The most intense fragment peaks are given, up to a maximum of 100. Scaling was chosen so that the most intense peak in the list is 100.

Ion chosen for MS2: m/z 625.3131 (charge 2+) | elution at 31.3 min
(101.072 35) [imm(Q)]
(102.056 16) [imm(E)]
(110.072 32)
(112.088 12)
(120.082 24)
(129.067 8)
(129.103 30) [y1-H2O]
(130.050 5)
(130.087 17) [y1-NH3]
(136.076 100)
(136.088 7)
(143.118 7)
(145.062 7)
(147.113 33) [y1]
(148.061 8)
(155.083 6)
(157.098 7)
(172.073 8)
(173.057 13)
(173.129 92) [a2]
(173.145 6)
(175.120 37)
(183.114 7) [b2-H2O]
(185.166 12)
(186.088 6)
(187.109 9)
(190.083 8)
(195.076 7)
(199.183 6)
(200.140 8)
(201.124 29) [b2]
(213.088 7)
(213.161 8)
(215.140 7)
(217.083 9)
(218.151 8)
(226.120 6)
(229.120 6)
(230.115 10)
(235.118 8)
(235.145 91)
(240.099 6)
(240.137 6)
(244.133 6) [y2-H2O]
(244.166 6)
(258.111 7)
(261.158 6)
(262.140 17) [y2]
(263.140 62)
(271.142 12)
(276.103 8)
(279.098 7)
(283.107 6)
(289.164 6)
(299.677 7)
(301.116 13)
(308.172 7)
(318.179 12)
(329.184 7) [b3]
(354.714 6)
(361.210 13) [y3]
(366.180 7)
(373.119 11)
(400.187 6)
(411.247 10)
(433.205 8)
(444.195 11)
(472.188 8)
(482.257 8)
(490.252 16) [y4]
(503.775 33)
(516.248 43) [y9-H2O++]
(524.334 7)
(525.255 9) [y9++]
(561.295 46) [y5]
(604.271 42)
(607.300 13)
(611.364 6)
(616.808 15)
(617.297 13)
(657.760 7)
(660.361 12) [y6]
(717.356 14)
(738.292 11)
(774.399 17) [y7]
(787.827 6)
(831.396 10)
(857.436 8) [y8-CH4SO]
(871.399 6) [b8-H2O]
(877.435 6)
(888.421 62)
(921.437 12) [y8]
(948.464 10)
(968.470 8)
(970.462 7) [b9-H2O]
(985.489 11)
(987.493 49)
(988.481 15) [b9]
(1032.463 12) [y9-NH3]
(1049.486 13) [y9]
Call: SIQM(+15.99)NVAEVDK
Match confidence: very strong, 99%
PTMs: oxidation on M4 | Monoisotopic mass: 1248.6020 Da | Mass error: +7.7 ppm | Share of listed intensity explained: 33% | Backbone bonds with an ion: 9 of 10 | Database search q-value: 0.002 | Organism: Homo sapiens | Residues whose order the peaks leave open: S1-I2

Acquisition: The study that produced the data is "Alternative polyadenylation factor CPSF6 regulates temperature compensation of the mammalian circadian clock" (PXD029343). Sample: Homo sapiens. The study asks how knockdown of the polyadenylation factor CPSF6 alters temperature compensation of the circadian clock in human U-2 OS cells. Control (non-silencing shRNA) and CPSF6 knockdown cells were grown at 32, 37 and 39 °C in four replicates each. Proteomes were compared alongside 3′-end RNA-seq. The sample: strain: U-2 OS; material: cells. The enzyme used for digestion was trypsin. Instrument = Q Exactive HF; fragmentation = HCD.